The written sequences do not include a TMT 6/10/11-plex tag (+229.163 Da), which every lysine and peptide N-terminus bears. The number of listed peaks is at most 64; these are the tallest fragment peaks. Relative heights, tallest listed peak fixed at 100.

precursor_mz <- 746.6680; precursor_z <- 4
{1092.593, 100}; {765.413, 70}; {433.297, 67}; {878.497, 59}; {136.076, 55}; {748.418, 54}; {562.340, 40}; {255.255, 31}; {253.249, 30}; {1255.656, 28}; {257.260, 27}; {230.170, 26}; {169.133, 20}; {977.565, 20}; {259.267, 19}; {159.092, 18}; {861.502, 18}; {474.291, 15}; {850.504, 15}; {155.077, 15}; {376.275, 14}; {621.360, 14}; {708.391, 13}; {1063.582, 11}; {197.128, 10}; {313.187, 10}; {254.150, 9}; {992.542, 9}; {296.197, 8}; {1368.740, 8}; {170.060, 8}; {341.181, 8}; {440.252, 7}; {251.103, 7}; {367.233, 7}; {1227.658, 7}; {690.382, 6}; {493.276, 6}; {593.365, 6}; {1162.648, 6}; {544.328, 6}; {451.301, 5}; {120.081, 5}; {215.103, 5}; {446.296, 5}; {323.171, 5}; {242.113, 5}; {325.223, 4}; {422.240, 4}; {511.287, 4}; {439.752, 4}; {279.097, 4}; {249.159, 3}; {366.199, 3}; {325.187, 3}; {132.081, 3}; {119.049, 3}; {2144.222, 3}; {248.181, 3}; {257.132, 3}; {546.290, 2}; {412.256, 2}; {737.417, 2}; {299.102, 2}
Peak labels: b8 at 1092.593, b5 at 765.413, y2 at 433.297, b6 at 878.497, immonium Y at 136.076, y4 at 748.418, y3 at 562.340, b9 at 1255.656, whole tag at 230.170, internal PV-CO at 169.133, b7 at 977.565, immonium W at 159.092, y5 at 861.502, b2 at 474.291, a6 at 850.504, y1 at 376.275, b3 at 621.360, b4 at 708.391, y7 at 1063.582, internal PV at 197.128, internal GPV at 254.150, y6 at 992.542, internal PVV at 296.197, b10 at 1368.740, internal SGPV at 341.181, internal DY-CO at 251.103, internal PVVA at 367.233, a9 at 1227.658, b4-H2O at 690.382, a3 at 593.365, y8 at 1162.648, y3-H2O at 544.328, immonium F at 120.081, internal VD at 215.103, a2 at 446.296, internal SGP at 242.113, internal DY at 279.097, y4-NH3^2 at 366.199, a5 at 737.417
Plausible peptides:
* PFFSGLVDYIISGPVVAMIWEGK | 99%
Mods: only the fixed ones
Monoisotopic mass: 2982.6335 Da
Mass error: +3.2 ppm
Matched intensity: 79%
Order not shown by the fragments: P1-F2, I11-V15

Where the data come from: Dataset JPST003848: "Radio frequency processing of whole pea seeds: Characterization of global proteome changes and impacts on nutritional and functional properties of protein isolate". The sample comes from Lathyrus oleraceus subsp. oleraceus. Sample conditions: material: seed protein isolate. The digesting enzyme was trypsin. What were the spectra measured on? Q Exactive.